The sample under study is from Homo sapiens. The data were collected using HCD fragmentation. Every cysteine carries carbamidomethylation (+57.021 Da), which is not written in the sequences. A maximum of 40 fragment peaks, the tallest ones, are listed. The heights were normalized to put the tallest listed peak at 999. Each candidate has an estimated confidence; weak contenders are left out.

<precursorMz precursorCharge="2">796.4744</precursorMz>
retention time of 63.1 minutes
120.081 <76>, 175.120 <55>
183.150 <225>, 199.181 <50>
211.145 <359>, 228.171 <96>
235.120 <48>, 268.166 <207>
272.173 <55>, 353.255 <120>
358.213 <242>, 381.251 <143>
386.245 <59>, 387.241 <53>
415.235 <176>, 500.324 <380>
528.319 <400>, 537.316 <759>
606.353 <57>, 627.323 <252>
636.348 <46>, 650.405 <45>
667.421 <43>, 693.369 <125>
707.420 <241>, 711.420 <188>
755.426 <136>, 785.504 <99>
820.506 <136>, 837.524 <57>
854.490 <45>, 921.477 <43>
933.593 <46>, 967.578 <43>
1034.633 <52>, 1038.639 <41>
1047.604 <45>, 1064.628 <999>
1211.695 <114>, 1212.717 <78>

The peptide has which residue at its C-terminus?
F (phenylalanine).

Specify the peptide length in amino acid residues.
Peptide length = 14 residues.

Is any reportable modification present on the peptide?
Nope.

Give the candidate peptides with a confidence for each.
{"GLPLFPLVKPHINF": "99%"}

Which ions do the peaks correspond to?
120.081 → immonium F
183.150 → internal LP-CO
211.145 → internal LP
228.171 → internal VK
235.120 → internal PH
268.166 → b3+
353.255 → a4+
358.213 → internal PLF
381.251 → b4+
500.324 → a5+
528.319 → b5+
606.353 → y10++
627.323 → y5+
667.421 → internal PLFPLV
711.420 → y12++
755.426 → y6+
837.524 → b8+
854.490 → y7+
967.578 → y8+
1047.604 → y9-NH3+
1064.628 → y9+
1211.695 → y10+

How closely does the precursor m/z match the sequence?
+3.5 ppm, based on a calculated m/z of 796.4716.

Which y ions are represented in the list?
y5, y6, y7, y8, y9, y10 and y12.